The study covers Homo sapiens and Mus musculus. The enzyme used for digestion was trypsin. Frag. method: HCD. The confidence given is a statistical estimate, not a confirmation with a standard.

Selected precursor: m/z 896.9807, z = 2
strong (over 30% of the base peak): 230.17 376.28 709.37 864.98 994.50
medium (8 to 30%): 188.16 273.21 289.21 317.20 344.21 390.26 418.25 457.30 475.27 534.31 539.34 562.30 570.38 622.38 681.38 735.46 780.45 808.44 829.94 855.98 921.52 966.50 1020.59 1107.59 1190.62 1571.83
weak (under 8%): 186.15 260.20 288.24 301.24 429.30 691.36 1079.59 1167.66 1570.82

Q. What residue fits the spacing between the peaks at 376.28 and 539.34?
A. The match is tyrosine (Y): gap 163.06, residue mass 163.06.

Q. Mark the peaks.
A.
- 376.28: y1
- 539.34: y2
- 317.20: b1
- 418.25: b2
- 475.27: b3
- 562.30: b4
- 709.37: b5
- 808.44: b6
- 994.50: b8
- 1107.59: b9
- 622.38: y3-CH4SO
- 735.46: y4-CH4SO
- 921.52: y6-CH4SO
- 1020.59: y7-CH4SO
- 1167.66: y8-CH4SO
- 691.36: b5-H2O
- 1190.62: b10-CH4SO
- 289.21: a1
- 390.26: a2
- 534.31: a4
- 681.38: a5
- 780.45: a6
- 966.50: a8
- 1079.59: a9
- 864.98: p-CH4SO++
- 230.17: tag ion

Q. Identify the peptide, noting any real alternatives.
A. [TMT6plex]-STGSFVGELM[Oxidation]YK[TMT6plex] [99%]